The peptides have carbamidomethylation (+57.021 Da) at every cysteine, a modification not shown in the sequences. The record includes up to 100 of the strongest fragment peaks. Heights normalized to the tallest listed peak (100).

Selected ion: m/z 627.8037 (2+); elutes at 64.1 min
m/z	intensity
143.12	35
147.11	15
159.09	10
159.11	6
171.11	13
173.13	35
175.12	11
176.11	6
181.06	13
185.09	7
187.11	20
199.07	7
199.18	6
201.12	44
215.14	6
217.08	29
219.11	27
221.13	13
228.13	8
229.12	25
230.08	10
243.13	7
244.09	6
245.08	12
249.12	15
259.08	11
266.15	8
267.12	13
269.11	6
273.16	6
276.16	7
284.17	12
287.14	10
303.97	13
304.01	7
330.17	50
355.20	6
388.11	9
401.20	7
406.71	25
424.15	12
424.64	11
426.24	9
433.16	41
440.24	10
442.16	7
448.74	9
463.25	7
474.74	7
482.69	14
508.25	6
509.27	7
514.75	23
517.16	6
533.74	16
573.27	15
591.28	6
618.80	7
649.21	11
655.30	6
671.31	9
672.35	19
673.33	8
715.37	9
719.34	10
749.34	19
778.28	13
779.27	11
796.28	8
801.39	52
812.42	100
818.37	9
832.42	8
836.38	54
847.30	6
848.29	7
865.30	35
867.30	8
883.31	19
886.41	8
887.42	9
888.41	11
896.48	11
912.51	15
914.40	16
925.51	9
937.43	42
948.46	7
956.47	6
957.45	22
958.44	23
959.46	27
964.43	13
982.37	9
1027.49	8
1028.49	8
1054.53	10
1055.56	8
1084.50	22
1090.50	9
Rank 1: GIFTSGTWEEK, 99%
Mods: none
Calculated monoisotopic mass: 1253.5928 Da
Share of listed intensity explained: 19%
Bond coverage: 7 of 10
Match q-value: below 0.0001
Protein: Rab3 GTPase-activating protein catalytic subunit (RAB3GAP1, A0A3Q1MFP2)
Protein's organism: Bos taurus
Ion assignments:
a2	143.12
y1	147.11
W immonium	159.09
b2	171.11
y2	276.16
y9-H2O++	533.74
y4-H2O	573.27
y4	591.28
precursor-H2O++	618.80
y6	749.34
y7-H2O	818.37
y7	836.38
y8	937.43
y9	1084.50
b10-H2O	1090.50

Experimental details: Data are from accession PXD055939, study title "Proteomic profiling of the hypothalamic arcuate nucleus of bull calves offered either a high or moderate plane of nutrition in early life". Organism of origin: Bos taurus. Sample details: material: hypothalamic arcuate nucleus. The proteins underwent trypsin digestion. Recorded with HCD fragmentation (instrument: Q Exactive HF).